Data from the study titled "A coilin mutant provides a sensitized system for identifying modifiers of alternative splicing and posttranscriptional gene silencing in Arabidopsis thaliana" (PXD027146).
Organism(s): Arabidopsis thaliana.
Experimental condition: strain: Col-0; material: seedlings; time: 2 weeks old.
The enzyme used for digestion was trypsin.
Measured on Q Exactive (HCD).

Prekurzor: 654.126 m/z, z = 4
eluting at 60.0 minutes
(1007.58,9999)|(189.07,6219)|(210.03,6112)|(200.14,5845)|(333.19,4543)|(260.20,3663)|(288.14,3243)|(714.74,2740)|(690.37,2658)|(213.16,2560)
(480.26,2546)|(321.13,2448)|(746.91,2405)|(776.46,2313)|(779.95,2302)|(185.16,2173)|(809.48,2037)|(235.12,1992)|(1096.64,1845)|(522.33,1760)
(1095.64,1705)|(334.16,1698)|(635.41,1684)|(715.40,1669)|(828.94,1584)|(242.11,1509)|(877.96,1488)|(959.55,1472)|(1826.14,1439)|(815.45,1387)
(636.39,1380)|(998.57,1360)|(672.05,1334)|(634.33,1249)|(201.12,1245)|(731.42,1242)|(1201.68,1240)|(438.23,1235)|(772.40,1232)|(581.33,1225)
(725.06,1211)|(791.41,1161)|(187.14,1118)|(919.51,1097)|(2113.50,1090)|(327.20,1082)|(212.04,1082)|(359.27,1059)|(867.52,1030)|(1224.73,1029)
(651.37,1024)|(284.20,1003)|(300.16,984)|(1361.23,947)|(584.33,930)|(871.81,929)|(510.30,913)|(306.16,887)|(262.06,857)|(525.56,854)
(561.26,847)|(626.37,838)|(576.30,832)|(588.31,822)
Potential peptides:
#1 GMVLAKPGSITPHTKFEAIIYVLK (0.90)
Theoretical neutral mass: 2612.4764 Da | Measured neutral mass: 2612.475 Da
Fragment assignments: 260.20 [y2] | 359.27 [y3] | 522.33 [y4] | 635.41 [y5] | 1095.64 [y9] | 731.42 [y12++] | 779.95 [y13++] | 1007.58 [y18++] | 672.05 [y18+++] | 714.74 [y19+++] | 189.07 [b2] | 288.14 [b3] | 998.57 [y18-H2O++] | 242.11 [PGS internal] | 284.20 [VLA internal] | 1096.64 [y9 M+1]